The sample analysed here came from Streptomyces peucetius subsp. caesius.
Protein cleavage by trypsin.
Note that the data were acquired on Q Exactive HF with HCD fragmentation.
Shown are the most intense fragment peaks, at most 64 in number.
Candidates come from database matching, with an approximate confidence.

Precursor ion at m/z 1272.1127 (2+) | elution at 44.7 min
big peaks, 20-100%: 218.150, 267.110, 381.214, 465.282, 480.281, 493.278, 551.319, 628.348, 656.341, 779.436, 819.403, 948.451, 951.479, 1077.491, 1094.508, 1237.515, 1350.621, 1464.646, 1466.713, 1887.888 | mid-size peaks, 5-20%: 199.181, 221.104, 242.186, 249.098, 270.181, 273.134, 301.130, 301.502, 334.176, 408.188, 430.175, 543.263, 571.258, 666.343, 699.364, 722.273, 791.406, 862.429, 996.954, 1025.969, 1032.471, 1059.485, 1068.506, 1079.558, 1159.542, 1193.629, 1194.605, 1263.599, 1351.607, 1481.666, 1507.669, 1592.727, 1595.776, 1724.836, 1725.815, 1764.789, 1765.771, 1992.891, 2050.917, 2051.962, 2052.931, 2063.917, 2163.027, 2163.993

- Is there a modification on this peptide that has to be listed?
  Yes: carbamidomethylation on C9.

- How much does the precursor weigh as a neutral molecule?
  2542.211 Da [(m/z − 1.00728) × 2].

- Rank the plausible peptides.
  LLEHYYEEC(cam)LNKGDLDAVYAK, 0.99

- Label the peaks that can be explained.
  - 218.150: y2+
- 381.214: y3+
- 480.281: y4+
- 551.319: y5+
- 666.343: y6+
- 779.436: y7+
- 951.479: y9+
- 1079.558: y10+
- 1193.629: y11+
- 1466.713: y13+
- 1595.776: y14+
- 1724.836: y15+
- 1887.888: y16+
- 2050.917: y17+
- 1025.969: y17++
- 1094.508: y18++
- 493.278: b4+
- 656.341: b5+
- 819.403: b6+
- 948.451: b7+
- 1077.491: b8+
- 1237.515: b9+
- 1350.621: b10+
- 1464.646: b11+
- 1592.727: b12+
- 1764.789: b14+
- 1992.891: b16+
- 996.954: b16++
- 2063.917: b17+
- 1032.471: b17++
- 2163.027: b18+
- 1059.485: b8-H2O+
- 199.181: a2+
- 465.282: a4+
- 628.348: a5+
- 791.406: a6+
- 1263.599: parent-NH3++
- 249.098: internal EH-H2O
- 267.110: internal EH
- 273.134: internal HY-CO
- 301.130: internal HY
- 334.176: internal AVY
- 430.175: internal EHY

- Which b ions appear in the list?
  b4, b5, b6, b7, b8, b9, b10, b11, b12, b14, b16, b17 and b18.

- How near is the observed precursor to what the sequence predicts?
  Calculation gives m/z 1272.1098, hence an error of +2.3 ppm.

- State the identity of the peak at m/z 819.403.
  m/z 819.403 is identified as b6+, representing the first 6 residues (LLEHYY), charge 1+.